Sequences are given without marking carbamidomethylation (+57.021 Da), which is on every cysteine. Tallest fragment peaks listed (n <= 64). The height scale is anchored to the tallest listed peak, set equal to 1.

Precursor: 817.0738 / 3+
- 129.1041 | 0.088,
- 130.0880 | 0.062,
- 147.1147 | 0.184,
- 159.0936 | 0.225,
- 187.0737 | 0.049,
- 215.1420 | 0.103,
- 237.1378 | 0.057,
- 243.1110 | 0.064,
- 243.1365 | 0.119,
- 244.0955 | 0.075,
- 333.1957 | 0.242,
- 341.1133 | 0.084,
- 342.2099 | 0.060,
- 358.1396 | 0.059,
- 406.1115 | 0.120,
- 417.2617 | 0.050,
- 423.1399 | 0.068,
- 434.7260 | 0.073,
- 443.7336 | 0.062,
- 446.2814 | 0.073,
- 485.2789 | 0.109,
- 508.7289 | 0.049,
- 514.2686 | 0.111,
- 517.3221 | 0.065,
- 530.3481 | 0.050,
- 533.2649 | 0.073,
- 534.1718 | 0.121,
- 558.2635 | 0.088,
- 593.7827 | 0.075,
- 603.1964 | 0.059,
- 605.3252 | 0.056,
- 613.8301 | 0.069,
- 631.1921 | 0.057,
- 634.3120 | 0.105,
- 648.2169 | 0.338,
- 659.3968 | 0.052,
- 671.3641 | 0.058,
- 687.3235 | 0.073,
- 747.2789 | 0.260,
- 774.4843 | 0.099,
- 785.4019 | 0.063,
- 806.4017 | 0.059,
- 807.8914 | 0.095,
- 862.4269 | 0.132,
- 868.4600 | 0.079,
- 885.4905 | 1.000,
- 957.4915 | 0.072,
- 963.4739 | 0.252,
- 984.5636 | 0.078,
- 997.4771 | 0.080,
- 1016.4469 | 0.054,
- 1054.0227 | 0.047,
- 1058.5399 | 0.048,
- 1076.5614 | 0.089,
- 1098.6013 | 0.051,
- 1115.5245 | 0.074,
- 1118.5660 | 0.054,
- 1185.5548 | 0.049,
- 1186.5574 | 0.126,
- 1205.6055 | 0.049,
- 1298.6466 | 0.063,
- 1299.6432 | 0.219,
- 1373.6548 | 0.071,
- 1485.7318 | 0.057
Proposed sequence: VHGTIYNTATGEEITDLTEEQK
Certainty: firm, 99%
Elemental formula: C104H165N27O41 | Calculated monoisotopic mass: 2448.1656 Da | Mass error: +13.8 ppm | Intensity explained: 24% | Bond coverage: 13 of 21 | Order not fixed by the main ion series: V1-H2, G3-Y6, G11-E12, D16-L17, E19-Q21
Assignments: {"y1-H2O": 129.1041, "y1-NH3": 130.0880, "y1": 147.1147, "b2": 237.1378, "b8-H2O(2+)": 434.7260, "b8(2+)": 443.7336, "y4": 533.2649, "y5": 634.3120, "b6": 671.3641, "b13(2+)": 687.3235, "b7": 785.4019, "y7": 862.4269, "b9": 957.4915, "y8": 963.4739, "b10": 1058.5399, "y9": 1076.5614, "y10": 1205.6055, "b13": 1373.6548}
Further peaks fit a co-eluting peptide: RLEDGDEEAVALWK (2+), giving y2 333.1957, y3 446.2814, b4 514.2686, y4 517.3221, b11 1185.5548, b12 1298.6466

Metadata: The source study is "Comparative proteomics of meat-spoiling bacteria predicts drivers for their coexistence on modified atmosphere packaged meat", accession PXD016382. The sample: material: bacterial cells; medium: meat simulation medium; time: exponential growth phase. Enzymatic digestion was performed using trypsin. Setup: Q Exactive HF-X, HCD.